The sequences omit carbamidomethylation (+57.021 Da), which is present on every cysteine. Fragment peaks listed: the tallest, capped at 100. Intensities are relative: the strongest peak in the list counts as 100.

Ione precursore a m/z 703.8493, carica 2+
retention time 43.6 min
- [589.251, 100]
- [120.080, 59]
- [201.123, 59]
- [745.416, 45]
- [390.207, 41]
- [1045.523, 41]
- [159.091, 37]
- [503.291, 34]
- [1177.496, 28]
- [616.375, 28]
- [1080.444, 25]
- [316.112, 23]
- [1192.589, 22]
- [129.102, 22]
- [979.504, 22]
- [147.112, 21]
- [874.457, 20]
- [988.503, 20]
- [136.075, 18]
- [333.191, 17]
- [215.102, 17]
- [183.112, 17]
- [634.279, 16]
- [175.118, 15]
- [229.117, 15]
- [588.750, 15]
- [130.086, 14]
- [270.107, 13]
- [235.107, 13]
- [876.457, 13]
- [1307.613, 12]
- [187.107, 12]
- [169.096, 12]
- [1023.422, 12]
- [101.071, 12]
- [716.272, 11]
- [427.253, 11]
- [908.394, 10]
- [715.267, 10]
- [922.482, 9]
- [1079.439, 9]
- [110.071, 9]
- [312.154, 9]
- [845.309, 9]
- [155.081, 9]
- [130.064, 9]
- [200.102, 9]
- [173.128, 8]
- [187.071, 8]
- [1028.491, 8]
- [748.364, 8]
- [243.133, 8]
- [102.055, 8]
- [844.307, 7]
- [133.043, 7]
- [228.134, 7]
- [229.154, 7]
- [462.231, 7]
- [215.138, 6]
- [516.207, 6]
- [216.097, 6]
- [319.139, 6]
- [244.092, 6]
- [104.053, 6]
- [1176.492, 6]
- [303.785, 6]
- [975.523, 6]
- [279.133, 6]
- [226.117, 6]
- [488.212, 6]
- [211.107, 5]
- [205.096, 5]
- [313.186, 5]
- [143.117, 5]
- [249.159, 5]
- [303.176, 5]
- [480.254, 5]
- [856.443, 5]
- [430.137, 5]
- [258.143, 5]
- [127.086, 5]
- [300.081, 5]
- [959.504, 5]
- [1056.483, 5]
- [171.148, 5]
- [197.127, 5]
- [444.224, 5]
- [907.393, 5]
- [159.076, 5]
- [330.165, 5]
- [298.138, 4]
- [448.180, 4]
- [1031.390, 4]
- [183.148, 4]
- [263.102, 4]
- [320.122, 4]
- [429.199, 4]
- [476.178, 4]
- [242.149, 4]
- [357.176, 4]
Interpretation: VDFGNEEIISQR, probability 99%
Calculated monoisotopic mass: 1405.6838 Da
Mass error: +0.2 ppm
Bond coverage: 11 of 11
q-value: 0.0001
Observed mass: 1405.684 Da
Annotation: 175.118 is y1, 303.176 is y2, 390.207 is y3, 503.291 is y4, 616.375 is y5, 745.416 is y6, 874.457 is y7, 988.503 is y8, 1045.523 is y9, 1192.589 is y10, 1307.613 is y11, 215.102 is b2, 856.443 is y7-18, 1028.491 is y9-17, 516.207 is b5-17, 187.107 is a2, 319.139 is internal FGN, 320.122 is internal DFG, 448.180 is internal FGNE, 101.071 is Imm-Q, 102.055 is Imm-E, 120.080 is Imm-F

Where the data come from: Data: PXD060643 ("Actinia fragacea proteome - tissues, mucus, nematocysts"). The origin of the sample is Actinia fragacea. Conditions of this sample: extract: SDT buffer protein extract, trypsin digest. Enzyme used for proteolysis: trypsin. These are HCD spectra acquired on Q Exactive HF.